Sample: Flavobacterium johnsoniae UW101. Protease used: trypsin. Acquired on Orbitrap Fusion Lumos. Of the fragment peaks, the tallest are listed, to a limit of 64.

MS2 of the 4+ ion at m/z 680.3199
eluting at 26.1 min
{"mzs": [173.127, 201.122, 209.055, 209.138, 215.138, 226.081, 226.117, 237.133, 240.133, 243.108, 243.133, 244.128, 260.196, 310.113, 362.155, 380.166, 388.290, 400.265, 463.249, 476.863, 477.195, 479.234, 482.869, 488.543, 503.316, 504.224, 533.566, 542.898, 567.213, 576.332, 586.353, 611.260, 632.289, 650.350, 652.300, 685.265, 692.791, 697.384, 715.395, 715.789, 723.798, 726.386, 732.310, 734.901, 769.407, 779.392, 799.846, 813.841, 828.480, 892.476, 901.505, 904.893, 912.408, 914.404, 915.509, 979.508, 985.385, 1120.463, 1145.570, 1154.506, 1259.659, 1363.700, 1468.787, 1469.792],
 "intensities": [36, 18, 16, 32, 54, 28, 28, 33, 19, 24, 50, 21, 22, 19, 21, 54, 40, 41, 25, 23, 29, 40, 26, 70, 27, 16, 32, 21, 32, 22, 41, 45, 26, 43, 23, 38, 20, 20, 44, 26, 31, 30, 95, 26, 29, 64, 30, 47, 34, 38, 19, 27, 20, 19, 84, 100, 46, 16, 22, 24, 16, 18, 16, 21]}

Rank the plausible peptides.
NQHVYHGGNFHGDYISLEM[Oxidation]DKLK
Assignment confidence: 99%
Alternatives: none

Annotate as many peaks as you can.
y2+ = 260.196; y3+ = 388.290; y4+ = 503.316; y5+ = 650.350; y6+ = 779.392; y7+ = 892.476; y8+ = 979.508; b2+ = 243.108; b3+ = 380.166; b4+ = 479.234; b9++ = 504.224; b10+ = 1154.506; b13++ = 732.310; b13+++ = 488.543; b14++ = 813.841; b14+++ = 542.898; y5-CH4SO+ = 586.353; y6-CH4SO+ = 715.395; y7-CH4SO+ = 828.480; y8-CH4SO+ = 915.509; y12-CH4SO+ = 1363.700; b2-NH3+ = 226.081; b3-H2O+ = 362.155; b13-NH3++ = 723.798; b16-H2O++ = 904.893; HGD internal = 310.113

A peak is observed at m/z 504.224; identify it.
The signal at m/z 504.224 corresponds to b9++, namely the first 9 residues (NQHVYHGGN), charge 2+.